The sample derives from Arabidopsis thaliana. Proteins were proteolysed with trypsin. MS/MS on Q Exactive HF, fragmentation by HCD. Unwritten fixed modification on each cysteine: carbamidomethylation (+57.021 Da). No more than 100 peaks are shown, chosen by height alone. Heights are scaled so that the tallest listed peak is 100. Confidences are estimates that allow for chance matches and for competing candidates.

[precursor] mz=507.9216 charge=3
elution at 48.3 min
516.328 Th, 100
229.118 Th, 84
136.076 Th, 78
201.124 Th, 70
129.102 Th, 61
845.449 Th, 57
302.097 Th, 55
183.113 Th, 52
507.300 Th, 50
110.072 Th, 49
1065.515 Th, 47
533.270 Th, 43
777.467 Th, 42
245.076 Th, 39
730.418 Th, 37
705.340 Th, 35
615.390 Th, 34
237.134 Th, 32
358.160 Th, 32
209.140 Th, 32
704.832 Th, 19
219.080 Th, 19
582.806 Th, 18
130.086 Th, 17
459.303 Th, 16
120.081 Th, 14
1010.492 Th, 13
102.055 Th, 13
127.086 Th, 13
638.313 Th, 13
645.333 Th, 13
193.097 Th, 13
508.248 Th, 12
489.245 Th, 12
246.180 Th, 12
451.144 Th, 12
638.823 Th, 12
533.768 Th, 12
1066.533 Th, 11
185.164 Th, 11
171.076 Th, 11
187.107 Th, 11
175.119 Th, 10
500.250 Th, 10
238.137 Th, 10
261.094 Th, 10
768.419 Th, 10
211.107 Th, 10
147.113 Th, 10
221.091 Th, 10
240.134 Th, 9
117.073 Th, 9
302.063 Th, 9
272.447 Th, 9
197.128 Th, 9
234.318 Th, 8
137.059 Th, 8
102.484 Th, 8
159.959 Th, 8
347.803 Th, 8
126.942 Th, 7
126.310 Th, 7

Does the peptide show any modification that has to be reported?
Nope.

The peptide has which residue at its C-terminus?
K = lysine.

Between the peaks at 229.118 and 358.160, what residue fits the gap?
Between the peaks lies a gap of 129.042, matching glutamate (E), for which the residue mass is 129.043.

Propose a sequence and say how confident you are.
LDEVGYDDVGGVRK
Posterior probability: 0.99
Other candidates: n/a

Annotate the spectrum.
147.113 → y1 +K
459.303 → y4 +GVR
516.328 → y5 +G
615.390 → y6 +V
730.418 → y7 +D
845.449 → y8 +D
1065.515 → y10 +GY
533.270 → y10^2
582.806 → y11^2 +V
704.832 → y13^2 +DE
229.118 → b2 +LD
358.160 → b3 +E
129.102 → y1-H2O
130.086 → y1-NH3
638.313 → y12-H2O^2
211.107 → b2-H2O
201.124 → a2
193.097 → internal-GY-CO
221.091 → internal-GY
245.076 → internal-DE
451.144 → internal-GYDD
102.055 → imm. E
136.076 → imm. Y
533.768 → y10^2+i